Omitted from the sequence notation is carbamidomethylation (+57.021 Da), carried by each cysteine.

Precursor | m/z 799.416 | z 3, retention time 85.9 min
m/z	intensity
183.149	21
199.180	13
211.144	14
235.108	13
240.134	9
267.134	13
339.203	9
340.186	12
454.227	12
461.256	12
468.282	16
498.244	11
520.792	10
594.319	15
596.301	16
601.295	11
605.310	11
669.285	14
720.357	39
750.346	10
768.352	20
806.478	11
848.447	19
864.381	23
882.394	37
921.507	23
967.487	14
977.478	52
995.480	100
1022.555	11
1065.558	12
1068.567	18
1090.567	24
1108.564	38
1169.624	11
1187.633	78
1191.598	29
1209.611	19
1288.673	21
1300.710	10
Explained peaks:
ion	m/z
y2 +FT	267.13
y6	720.36
y7 +K	848.45
y10 +PLE	1187.63
y10^2	594.32
y11 +T	1288.67
b6	669.29
b7 +V	768.35
b8 +N	882.39
b9 +L	995.48
b9^2	498.24
b10 +I	1108.56
b11 +T	1209.61
b11^2	605.31
b19^2	1065.56
y10-H2O	1169.62
b7-H2O	750.35
b8-H2O	864.38
b11-H2O	1191.60
b11-H2O^2	596.30
a9	967.49
PL-CO internal	183.15
PL internal	211.14
PLQ internal	339.20
PLE internal	340.19
PLQN[Deamidated] internal	454.23
PLEK internal	468.28
PLQN[Deamidated]F internal	601.30
Proposed peptide: ESVTDHVNLITPLEKPLQN[Deamidated]FT (low); else ESVTDHVNLITPLEKPLQ[Deamidated]NFT (very low)
The doubt is over which residue is modified.
Source protein: Serum amyloid P-component (APCS, P02743)
Protein positions: 33-53
Species: Homo sapiens

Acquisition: Organism(s): Homo sapiens. Acquired with HCD fragmentation.